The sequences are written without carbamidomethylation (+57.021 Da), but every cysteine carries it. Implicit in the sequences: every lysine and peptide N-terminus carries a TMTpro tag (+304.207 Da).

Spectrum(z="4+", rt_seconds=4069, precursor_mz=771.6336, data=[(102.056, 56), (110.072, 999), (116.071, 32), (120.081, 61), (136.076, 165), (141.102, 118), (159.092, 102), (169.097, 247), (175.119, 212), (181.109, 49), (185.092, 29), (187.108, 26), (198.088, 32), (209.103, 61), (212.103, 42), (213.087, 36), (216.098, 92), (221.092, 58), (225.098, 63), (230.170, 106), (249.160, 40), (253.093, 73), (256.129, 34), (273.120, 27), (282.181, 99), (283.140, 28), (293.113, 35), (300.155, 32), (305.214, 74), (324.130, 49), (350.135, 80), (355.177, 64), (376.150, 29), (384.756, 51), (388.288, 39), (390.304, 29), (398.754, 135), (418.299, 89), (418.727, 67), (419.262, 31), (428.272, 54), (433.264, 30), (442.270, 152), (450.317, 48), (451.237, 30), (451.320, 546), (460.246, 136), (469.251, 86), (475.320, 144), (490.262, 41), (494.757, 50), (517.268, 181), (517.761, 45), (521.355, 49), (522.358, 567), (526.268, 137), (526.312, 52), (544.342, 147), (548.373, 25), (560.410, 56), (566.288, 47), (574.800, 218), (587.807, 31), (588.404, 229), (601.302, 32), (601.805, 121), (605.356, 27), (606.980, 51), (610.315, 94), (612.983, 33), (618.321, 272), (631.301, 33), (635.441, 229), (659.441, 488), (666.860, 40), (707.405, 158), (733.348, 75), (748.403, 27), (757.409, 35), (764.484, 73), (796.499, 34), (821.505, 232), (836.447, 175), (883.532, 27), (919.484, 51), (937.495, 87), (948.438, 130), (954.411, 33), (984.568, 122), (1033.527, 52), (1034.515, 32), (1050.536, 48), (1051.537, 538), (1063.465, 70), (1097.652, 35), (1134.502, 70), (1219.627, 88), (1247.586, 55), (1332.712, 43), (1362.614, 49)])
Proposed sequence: IGIAHSPAWFEAHDLADSQDGASIDR
Match probability: 99%
Lower-ranked matches: n/a
Molecular formula: C129[13C]7H204N36[15N]2O44 | Calculated mass: 3082.5069 Da | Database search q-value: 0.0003 | Neutral mass: 3082.505 Da | Order taken from the database: P7-A8, W9-E11, A12-H13, S18-Q19, G21-A22, S23-D25
Ions assigned:
175.119  y1 +R
490.262  y4 +SID
618.321  y6 +GA
733.348  y7 +D
948.438  y9 +SQ
1063.465  y10 +D
1134.502  y11 +A
1247.586  y12 +L
1362.614  y13 +D
418.299  b1 +I
475.320  b2 +G
588.404  b3 +I
659.441  b4 +A
796.499  b5 +H
398.754  b5²⁺
883.532  b6 +S
442.270  b6²⁺
526.312  b8²⁺ +PA
757.409  b11²⁺ +WFE
612.983  b14³⁺ +AHD
273.120  y2-NH3
433.264  b6-H2O²⁺
748.403  b11-H2O²⁺
390.304  a1
560.410  a3
198.088  internal GAS-H2O
216.098  internal GAS
256.129  internal SPA
300.155  internal DLA
324.130  internal AHD
355.177  internal PAW
102.056  imm E
110.072  imm H
120.081  imm F
159.092  imm W
305.214  intact tag

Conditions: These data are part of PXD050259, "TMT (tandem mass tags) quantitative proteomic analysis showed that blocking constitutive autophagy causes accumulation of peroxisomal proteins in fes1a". This one is from Arabidopsis thaliana. The digesting enzyme was trypsin. Spectra were acquired by HCD fragmentation; the instrument was Q Exactive HF.